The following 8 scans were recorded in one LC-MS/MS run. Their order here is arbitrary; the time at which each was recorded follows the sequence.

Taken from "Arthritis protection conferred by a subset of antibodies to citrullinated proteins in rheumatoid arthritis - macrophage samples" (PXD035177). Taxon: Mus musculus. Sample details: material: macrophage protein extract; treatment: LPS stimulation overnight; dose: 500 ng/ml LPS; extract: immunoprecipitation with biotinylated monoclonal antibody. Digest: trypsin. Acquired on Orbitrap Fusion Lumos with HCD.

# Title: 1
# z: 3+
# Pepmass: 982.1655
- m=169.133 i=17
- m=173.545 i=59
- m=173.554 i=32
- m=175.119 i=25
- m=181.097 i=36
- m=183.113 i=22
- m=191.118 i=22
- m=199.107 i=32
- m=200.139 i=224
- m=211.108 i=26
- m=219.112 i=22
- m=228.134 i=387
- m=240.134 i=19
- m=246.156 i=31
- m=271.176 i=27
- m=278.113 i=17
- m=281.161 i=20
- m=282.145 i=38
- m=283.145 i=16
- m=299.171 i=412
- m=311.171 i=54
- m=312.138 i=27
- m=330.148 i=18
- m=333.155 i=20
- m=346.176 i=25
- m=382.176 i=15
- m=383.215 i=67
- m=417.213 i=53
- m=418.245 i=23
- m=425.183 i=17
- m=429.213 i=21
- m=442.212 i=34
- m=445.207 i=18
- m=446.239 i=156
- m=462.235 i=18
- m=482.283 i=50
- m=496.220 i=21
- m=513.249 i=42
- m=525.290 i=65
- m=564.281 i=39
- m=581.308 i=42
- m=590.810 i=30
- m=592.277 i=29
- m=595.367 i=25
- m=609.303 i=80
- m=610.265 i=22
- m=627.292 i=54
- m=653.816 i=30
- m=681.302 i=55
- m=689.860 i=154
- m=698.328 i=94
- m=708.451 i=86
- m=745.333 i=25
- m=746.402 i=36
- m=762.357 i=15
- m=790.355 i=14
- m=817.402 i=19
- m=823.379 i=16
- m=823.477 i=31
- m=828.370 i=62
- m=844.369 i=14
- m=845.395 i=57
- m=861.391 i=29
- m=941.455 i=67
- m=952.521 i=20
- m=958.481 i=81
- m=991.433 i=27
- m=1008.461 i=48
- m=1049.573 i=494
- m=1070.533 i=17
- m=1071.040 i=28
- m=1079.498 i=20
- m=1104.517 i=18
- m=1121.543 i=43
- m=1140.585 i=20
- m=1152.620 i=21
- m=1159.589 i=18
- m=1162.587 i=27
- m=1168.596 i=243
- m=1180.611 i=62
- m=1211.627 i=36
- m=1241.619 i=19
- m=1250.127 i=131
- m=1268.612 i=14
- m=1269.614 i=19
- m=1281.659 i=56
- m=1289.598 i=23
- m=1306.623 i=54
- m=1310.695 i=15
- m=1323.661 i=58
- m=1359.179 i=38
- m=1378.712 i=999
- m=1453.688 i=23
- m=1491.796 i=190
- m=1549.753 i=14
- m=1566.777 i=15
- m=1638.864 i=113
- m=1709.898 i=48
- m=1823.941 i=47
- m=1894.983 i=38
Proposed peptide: NLAFYPVNMANAFLPTMPEDLLVHAR
How sure: 0.99
Also possible: none
Fragment ions:
mz,ion
175.12,y1
246.16,y2
383.22,y3
482.28,y4
595.37,y5
708.45,y6
823.48,y7
952.52,y8
1049.57,y9
525.29,y9 2+
1180.61,y10
590.81,y10 2+
1281.66,y11
1378.71,y12
689.86,y12 2+
1491.80,y13
746.40,y13 2+
1638.86,y14
1709.90,y15
1823.94,y16
1894.98,y17
1070.53,y19 2+
1168.60,y21 2+
1250.13,y22 2+
1323.66,y23 2+
1359.18,y24 2+
228.13,b2
299.17,b3
446.24,b4
609.30,b5
1121.54,b10
1306.62,b12
1453.69,b13
1566.78,b14
1159.59,y21-H2O 2+
1241.62,y22-NH3 2+
211.11,b2-NH3
281.16,b3-H2O
282.15,b3-NH3
429.21,b4-NH3
592.28,b5-NH3
1104.52,b10-NH3
1289.60,b12-NH3
1549.75,b14-NH3
200.14,a2
271.18,a3
418.25,a4
581.31,a5
181.10,PT-H2O internal
191.12,AF-CO internal
199.11,PT internal
219.11,AF internal
311.17,PVN internal
312.14,PTM-H2O internal
330.15,PTM internal
333.16,NAF internal
382.18,AFY internal
442.21,PVNM internal
513.25,PVNMA internal
627.29,PVNMAN internal
1071.04,y19 2+ isotope
Eluted at 70.3 min

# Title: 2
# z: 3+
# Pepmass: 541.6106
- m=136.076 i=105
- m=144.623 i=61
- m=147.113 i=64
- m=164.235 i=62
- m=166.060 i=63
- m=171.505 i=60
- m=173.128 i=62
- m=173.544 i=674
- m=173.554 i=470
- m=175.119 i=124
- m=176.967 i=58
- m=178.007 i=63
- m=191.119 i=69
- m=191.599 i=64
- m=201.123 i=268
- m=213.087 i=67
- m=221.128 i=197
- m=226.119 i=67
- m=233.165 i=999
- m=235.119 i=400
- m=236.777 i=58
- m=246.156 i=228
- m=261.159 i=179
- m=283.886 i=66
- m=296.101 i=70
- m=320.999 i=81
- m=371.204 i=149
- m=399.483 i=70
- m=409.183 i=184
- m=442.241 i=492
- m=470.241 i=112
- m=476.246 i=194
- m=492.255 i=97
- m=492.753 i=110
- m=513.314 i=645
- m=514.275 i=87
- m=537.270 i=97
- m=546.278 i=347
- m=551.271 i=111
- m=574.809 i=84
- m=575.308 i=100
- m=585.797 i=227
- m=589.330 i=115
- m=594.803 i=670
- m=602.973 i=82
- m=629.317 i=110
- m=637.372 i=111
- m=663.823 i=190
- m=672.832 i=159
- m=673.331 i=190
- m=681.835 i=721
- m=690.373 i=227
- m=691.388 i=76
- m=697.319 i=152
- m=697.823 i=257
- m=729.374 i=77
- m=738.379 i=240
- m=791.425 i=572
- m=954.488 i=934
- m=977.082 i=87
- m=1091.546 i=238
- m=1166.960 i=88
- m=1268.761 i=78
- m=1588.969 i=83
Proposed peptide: FLSSPHYTTLTEAR
How sure: 0.99
Also possible: none
Fragment ions:
mz,ion
175.12,y1
246.16,y2
476.25,y4
589.33,y5
690.37,y6
791.43,y7
954.49,y8
1091.55,y9
546.28,y9 2+
594.80,y10 2+
681.84,y12 2+
738.38,y13 2+
261.16,b2
537.27,y9-H2O 2+
585.80,y10-H2O 2+
629.32,y11-H2O 2+
672.83,y12-H2O 2+
729.37,y13-H2O 2+
233.17,a2
173.13,LS-CO internal
201.12,LS internal
235.12,PH internal
409.18,SSPH internal
136.08,imm(Y)
673.33,y12-H2O 2+ isotope
Eluted at 36.8 min

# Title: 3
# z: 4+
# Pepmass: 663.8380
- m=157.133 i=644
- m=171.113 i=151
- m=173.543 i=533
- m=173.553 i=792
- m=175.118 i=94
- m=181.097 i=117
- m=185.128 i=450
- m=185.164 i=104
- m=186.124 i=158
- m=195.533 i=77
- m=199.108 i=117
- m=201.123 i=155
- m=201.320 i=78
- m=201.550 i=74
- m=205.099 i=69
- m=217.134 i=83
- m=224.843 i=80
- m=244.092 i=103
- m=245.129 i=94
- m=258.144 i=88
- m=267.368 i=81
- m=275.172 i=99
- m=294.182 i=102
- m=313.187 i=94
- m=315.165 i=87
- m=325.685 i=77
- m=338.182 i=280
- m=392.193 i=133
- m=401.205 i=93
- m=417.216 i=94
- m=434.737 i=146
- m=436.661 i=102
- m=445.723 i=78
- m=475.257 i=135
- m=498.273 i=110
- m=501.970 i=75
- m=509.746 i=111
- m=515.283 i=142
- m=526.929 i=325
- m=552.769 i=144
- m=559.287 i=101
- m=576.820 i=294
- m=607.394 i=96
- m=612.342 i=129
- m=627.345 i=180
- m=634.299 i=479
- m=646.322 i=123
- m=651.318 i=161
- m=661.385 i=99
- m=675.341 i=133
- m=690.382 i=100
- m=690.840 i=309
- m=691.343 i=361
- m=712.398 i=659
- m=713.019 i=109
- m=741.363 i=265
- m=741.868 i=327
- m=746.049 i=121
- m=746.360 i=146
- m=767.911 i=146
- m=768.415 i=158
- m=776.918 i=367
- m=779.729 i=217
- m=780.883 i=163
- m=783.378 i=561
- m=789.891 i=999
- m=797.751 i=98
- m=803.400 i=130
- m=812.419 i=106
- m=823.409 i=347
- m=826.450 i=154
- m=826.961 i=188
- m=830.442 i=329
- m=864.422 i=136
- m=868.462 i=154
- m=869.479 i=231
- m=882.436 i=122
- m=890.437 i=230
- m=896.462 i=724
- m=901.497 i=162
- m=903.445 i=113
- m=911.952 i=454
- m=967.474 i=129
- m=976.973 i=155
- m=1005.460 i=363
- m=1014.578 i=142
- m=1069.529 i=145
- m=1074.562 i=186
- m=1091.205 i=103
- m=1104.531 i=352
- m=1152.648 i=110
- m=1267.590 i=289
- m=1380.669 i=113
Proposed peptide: ALMTVGKEPFPTIYVDSQKENER
How sure: 0.99
Also possible: none
Fragment ions:
mz,ion
175.12,y1
675.34,y5
803.40,y6
890.44,y7
445.72,y7 2+
1005.46,y8
1104.53,y9
552.77,y9 2+
1267.59,y10
634.30,y10 2+
1380.67,y11
690.84,y11 2+
741.36,y12 2+
789.89,y13 2+
526.93,y13 3+
911.95,y15 2+
651.32,y16 3+
713.02,y18 3+
746.05,y19 3+
779.73,y20 3+
823.41,y21 3+
185.13,b2
417.22,b4
830.44,b8
1074.56,b10
780.88,y13-H2O 2+
903.45,y15-NH3 2+
967.47,y16-H2O 2+
498.27,b5-H2O
157.13,a2
171.11,PT-CO internal
181.10,PT-H2O internal
186.12,GK internal
199.11,PT internal
201.12,TV internal
217.13,PF-CO internal
244.09,EN internal
245.13,PF internal
258.14,KE internal
315.17,GKE internal
475.26,PTIY internal
691.34,y11 2+ isotope
741.87,y12 2+ isotope
Eluted at 48.0 min

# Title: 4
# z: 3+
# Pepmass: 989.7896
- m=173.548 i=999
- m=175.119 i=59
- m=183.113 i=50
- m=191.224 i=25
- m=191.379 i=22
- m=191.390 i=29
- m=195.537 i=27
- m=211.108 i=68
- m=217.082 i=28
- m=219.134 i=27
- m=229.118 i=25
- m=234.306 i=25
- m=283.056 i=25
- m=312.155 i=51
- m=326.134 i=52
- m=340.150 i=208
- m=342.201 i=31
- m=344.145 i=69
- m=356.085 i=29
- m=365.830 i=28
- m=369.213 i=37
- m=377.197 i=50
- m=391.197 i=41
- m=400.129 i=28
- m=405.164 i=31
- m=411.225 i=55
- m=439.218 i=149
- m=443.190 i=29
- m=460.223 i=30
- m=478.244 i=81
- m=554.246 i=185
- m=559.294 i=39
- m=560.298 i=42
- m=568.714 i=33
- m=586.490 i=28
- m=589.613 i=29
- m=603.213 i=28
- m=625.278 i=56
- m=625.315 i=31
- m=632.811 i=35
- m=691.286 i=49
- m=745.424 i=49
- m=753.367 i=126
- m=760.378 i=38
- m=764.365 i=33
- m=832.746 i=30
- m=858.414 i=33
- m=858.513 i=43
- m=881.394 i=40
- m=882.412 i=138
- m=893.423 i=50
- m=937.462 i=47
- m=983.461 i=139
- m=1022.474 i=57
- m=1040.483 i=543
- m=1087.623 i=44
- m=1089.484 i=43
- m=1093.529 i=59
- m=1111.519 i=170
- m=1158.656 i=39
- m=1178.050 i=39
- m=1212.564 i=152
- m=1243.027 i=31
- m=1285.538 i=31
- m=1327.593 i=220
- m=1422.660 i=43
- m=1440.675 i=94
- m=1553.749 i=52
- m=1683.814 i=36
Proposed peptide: [Gln->pyro-Glu]-QVEVDAQQC[Carbamidomethyl]MLEILDTAGTEQFTAMR
How sure: 0.99
Also possible: none
Fragment ions:
mz,ion
175.12,y1
377.20,y3
478.24,y4
625.32,y5
753.37,y6
882.41,y7
983.46,y8
1040.48,y9
1111.52,y10
1212.56,y11
1327.59,y12
1440.68,y13
1553.75,y14
211.11,b2
340.15,b3
439.22,b4
554.25,b5
625.28,b6
881.39,b8
1022.47,y9-H2O
1422.66,y13-H2O
183.11,a2
312.16,a3
411.23,a4
217.08,DT internal
229.12,VE internal
326.13,EVD-H2O internal
342.20,ILD internal
344.15,EVD internal
405.16,C[Carbamidomethyl]ML internal
443.19,DAQQ internal
Eluted at 74.4 min

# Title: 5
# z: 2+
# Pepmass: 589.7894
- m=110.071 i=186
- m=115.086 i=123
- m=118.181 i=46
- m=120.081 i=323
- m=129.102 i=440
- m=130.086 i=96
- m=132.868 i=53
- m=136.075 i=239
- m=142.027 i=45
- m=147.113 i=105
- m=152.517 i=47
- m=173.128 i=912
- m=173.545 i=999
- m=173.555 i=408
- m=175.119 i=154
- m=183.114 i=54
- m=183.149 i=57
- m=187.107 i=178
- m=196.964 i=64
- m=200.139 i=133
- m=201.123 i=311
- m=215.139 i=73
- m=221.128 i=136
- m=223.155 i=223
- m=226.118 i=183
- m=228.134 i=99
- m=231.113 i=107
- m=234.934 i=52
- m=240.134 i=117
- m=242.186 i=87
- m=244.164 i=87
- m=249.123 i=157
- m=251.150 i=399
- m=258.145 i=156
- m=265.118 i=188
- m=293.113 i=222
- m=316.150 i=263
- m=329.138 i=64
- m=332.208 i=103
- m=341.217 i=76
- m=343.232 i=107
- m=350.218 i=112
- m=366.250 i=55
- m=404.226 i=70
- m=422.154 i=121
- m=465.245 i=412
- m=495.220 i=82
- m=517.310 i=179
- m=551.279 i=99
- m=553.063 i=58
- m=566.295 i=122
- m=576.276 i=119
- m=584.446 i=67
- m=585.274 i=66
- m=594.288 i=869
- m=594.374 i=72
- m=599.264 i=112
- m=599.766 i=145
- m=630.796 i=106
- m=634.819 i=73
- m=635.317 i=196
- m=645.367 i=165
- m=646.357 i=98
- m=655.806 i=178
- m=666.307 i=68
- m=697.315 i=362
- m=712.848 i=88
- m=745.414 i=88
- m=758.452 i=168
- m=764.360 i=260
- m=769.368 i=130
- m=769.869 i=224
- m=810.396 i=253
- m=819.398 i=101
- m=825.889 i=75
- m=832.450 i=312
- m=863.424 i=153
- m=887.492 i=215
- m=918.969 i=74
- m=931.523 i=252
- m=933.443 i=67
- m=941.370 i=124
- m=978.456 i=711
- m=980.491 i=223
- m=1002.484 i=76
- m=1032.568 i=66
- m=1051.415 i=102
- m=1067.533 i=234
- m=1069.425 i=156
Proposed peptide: SIDVETEVMR
How sure: 0.98
Also possible: none
Fragment ions:
mz,ion
175.12,y1
635.32,y5
764.36,y6
863.42,y7
978.46,y8
201.12,b2
316.15,b3
183.11,b2-H2O
173.13,a2
Eluted at 40.8 min

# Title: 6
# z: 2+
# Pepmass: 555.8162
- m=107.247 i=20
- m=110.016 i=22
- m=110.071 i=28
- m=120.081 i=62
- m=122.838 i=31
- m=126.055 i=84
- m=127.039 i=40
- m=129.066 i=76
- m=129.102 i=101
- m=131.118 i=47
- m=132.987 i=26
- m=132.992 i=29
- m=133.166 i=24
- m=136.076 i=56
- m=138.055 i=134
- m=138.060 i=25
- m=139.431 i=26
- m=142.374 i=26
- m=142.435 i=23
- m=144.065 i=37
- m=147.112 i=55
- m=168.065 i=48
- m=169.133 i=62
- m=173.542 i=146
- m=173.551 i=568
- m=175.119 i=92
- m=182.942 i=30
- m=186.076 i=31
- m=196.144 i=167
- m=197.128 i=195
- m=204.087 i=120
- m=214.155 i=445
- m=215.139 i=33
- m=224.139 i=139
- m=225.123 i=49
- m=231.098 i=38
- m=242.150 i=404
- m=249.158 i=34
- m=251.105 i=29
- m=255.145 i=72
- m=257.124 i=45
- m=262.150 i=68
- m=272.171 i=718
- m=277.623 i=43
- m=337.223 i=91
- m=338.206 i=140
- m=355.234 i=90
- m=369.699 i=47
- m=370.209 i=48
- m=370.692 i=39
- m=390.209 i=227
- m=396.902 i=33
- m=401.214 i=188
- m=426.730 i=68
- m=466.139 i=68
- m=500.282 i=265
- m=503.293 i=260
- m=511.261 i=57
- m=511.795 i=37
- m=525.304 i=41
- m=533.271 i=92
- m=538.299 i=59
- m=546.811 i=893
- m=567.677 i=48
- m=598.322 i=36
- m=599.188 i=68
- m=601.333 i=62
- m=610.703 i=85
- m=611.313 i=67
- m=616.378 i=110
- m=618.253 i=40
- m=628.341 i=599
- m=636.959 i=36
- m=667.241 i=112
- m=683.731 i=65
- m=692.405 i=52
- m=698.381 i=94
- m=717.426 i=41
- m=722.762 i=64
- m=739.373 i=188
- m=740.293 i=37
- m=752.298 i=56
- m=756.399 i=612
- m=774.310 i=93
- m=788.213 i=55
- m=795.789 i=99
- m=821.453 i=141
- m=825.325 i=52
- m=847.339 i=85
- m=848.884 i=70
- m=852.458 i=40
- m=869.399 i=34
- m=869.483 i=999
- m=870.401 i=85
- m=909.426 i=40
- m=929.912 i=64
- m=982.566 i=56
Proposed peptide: QILQQVEPR
How sure: 0.99
Also possible: none
Fragment ions:
mz,ion
175.12,y1
272.17,y2
401.21,y3
500.28,y4
628.34,y5
756.40,y6
869.48,y7
982.57,y8
242.15,b2
355.23,b3
255.15,y2-NH3
611.31,y5-NH3
739.37,y6-NH3
369.70,y6-H2O 2+
852.46,y7-NH3
426.73,y7-NH3 2+
224.14,b2-H2O
225.12,b2-NH3
337.22,b3-H2O
338.21,b3-NH3
692.41,b6-H2O
821.45,b7-H2O
214.16,a2
546.81,precursor-H2O 2+
257.12,QQ internal
370.21,LQQ internal
Eluted at 33.1 min

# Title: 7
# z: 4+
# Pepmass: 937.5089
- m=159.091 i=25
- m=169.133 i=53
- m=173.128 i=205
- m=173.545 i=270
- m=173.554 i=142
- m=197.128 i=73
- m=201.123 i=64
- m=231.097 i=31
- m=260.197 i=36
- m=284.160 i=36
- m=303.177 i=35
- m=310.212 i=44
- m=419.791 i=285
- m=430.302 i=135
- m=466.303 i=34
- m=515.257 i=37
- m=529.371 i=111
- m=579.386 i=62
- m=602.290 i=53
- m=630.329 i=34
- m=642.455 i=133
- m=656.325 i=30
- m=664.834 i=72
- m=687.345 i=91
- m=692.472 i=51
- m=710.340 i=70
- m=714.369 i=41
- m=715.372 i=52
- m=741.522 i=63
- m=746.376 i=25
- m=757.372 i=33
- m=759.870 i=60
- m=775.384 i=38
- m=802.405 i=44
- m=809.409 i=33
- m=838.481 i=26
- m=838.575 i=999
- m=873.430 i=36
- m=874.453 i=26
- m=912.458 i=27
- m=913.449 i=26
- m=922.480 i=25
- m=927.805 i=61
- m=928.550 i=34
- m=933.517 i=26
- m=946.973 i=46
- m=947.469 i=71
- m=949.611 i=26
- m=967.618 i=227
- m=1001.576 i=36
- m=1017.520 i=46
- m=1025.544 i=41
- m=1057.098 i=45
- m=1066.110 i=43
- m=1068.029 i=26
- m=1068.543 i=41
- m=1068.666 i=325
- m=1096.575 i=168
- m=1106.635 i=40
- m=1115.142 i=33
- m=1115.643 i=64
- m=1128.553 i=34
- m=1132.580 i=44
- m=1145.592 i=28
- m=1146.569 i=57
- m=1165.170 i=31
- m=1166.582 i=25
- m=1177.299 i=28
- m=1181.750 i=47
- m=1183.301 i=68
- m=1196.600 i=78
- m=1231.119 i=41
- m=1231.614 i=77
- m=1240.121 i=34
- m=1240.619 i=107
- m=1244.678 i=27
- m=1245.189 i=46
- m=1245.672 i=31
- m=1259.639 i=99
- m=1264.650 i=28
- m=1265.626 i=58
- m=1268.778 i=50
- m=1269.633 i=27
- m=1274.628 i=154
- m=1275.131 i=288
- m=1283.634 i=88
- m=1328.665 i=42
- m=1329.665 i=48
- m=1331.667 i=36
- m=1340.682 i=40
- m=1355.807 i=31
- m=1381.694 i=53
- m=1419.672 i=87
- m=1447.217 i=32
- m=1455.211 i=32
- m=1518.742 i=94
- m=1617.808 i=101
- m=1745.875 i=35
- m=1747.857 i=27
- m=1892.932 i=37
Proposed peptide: SLSVYHPQLAYC[Carbamidomethyl]VVQFLEKESSLTEPVIVGLLK
How sure: 0.99
Also possible: none
Fragment ions:
mz,ion
260.20,y2
430.30,y4
529.37,y5
642.46,y6
741.52,y7
838.58,y8
419.79,y8 2+
967.62,y9
1068.67,y10
1181.75,y11
1268.78,y12
1355.81,y13
1001.58,y18 2+
1115.14,y20 2+
1244.68,y22 2+
201.12,b2
687.35,b6
912.46,b8
1025.54,b9
1096.58,b10
1259.64,b11
630.33,b11 2+
1419.67,b12
710.34,b12 2+
1518.74,b13
759.87,b13 2+
1617.81,b14
809.41,b14 2+
1745.88,b15
873.43,b15 2+
1892.93,b16
946.97,b16 2+
1068.03,b18 2+
1196.60,b20 2+
1240.12,b21 2+
1283.63,b22 2+
1455.21,b25 2+
949.61,y9-H2O
1057.10,y19-NH3 2+
1106.64,y20-NH3 2+
1231.12,b21-H2O 2+
1231.61,b21-NH3 2+
1274.63,b22-H2O 2+
1275.13,b22-NH3 2+
1331.67,b23-NH3 2+
1381.69,b24-H2O 2+
173.13,a2
169.13,PV-CO internal
197.13,PV internal
231.10,TE internal
310.21,PVI internal
466.30,PVIVG internal
579.39,PVIVGL internal
947.47,b16 2+ isotope
1115.64,y20 2+ isotope
1245.19,y22 2+ isotope
Eluted at 72.0 min

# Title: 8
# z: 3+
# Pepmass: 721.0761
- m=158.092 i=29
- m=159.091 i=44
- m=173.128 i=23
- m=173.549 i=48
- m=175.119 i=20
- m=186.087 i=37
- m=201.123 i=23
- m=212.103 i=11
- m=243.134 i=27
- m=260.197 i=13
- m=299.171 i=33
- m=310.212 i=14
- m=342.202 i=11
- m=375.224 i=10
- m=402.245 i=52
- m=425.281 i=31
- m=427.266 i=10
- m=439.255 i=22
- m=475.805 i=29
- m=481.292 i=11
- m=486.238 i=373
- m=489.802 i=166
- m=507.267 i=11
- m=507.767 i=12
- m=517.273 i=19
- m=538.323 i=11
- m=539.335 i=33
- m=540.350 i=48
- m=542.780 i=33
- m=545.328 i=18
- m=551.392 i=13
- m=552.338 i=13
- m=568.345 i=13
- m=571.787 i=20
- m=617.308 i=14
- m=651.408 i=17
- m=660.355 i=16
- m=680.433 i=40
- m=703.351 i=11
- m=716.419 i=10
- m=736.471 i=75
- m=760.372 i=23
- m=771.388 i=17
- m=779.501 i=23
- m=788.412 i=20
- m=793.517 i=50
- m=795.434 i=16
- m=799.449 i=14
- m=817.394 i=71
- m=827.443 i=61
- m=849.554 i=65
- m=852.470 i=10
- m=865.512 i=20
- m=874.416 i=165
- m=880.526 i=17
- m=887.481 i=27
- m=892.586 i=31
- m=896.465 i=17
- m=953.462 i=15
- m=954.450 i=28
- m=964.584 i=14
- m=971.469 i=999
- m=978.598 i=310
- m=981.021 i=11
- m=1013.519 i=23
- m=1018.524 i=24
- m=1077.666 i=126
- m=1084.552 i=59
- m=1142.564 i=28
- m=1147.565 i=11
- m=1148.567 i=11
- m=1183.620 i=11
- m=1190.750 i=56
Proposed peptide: NALKLPVLEVLPGGGWDNLR
How sure: 0.99
Also possible: none
Fragment ions:
mz,ion
175.12,y1
402.25,y3
517.27,y4
703.35,y5
760.37,y6
817.39,y7
874.42,y8
971.47,y9
486.24,y9 2+
1084.55,y10
542.78,y10 2+
1183.62,y11
186.09,b2
299.17,b3
427.27,b4
540.35,b5
736.47,b7
849.55,b8
425.28,b8 2+
978.60,b9
489.80,b9 2+
1077.67,b10
539.34,b10 2+
1190.75,b11
953.46,y9-H2O
954.45,y9-NH3
481.29,b9-NH3 2+
158.09,a2
212.10,PGG internal
243.13,LE internal
310.21,LPV internal
342.20,VLE internal
439.26,PVLE internal
538.32,PVLEV internal
651.41,PVLEVL internal
159.09,imm(W)
Eluted at 66.9 min